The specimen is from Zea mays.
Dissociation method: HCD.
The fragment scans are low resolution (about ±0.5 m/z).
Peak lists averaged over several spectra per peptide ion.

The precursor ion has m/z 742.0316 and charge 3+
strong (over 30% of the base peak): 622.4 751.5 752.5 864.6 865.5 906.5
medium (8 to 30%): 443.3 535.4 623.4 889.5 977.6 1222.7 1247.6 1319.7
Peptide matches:
  AADHDVPVTPDEIIESGLMSK (very likely)
Bonds covered: 6 of 20
Order not shown by the fragments: A1-T9, P10-E12, G17-K21
Annotated peaks: 535.4 -> y5, 622.4 -> y6, 623.4 -> y6 isotope, 751.5 -> y7, 752.5 -> y7 isotope, 864.6 -> y8, 865.5 -> y8 isotope, 906.5 -> b9, 977.6 -> y9, 1247.6 -> b12